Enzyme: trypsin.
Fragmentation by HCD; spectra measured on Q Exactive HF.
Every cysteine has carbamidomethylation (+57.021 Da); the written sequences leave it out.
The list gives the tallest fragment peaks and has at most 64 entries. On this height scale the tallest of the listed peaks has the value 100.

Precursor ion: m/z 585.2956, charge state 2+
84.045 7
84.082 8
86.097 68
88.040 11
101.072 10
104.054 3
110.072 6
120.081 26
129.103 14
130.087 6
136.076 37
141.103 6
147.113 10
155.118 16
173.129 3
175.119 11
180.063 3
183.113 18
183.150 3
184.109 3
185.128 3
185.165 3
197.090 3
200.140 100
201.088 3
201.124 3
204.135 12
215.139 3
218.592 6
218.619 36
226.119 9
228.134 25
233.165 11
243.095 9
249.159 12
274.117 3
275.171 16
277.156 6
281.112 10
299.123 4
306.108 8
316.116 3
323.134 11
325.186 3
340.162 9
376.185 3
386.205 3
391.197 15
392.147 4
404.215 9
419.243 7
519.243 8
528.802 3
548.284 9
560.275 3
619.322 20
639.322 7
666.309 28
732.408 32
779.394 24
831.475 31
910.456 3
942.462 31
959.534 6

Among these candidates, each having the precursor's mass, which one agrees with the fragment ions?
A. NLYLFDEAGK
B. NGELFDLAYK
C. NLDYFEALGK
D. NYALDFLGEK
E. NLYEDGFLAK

Option A.

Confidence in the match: 0.99
Assigned peaks: 84.045 [E-H2O immonium]; 84.082 [K-NH3 immonium]; 86.097 [L/I immonium]; 88.040 [D immonium]; 120.081 [F immonium]; 129.103 [y1-H2O]; 130.087 [y1-NH3]; 136.076 [Y immonium]; 147.113 [y1]; 200.140 [a2]; 201.088 [internal EA]; 204.135 [y2]; 228.134 [b2]; 249.159 [internal LY-CO]; 275.171 [y3]; 277.156 [internal LY]; 316.116 [internal DEA]; 376.185 [internal LFD]; 386.205 [y4-H2O]; 391.197 [b3]; 392.147 [internal FDE]; 404.215 [y4]; 519.243 [y5]; 666.309 [y6]; 779.394 [y7]; 942.462 [y8]